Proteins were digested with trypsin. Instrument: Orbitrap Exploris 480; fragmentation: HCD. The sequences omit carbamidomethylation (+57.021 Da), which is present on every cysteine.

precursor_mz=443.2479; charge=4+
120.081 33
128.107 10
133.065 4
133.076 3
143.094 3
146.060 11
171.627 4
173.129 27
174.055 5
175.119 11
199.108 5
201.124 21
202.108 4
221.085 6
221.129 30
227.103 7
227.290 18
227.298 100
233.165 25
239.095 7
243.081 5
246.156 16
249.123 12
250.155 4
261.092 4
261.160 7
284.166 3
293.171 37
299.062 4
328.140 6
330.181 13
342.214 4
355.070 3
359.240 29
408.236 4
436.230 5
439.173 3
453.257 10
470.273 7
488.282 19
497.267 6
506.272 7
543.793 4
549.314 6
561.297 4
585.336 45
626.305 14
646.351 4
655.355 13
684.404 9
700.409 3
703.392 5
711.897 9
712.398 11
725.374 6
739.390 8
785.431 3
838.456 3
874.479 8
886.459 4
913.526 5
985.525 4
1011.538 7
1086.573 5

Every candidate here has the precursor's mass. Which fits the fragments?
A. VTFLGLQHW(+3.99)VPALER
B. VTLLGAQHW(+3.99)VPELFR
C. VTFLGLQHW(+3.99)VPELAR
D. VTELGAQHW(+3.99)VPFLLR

C, sequence VTFLGLQHW(+3.99)VPELAR.

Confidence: high, 90%
Peaks accounted for: 120.08 -> Imm-F, 173.13 -> a2, 175.12 -> y1, 199.11 -> internal PE-CO, 201.12 -> b2, 221.13 -> internal TF-CO, 227.10 -> internal PE, 233.17 -> internal FL-CO, 246.16 -> y2, 249.12 -> internal TF, 261.16 -> internal FL, 284.17 -> y5-H2O^2, 293.17 -> y5^2, 328.14 -> internal HW(+3.99), 330.18 -> b3-H2O, 342.21 -> y3-NH3, 359.24 -> y3, 436.23 -> internal GLQH, 470.27 -> y4-H2O, 488.28 -> y4, 497.27 -> y8-H2O^2, 506.27 -> y8^2, 543.79 -> b9^2, 561.30 -> y9-H2O^2, 585.34 -> y5, 646.35 -> y11-H2O^2, 655.36 -> y11^2, 684.40 -> y6, 711.90 -> y12^2, 712.40 -> y12^2 iso1, 785.43 -> y13^2, 874.48 -> y7, 1011.54 -> y8, 1086.57 -> b9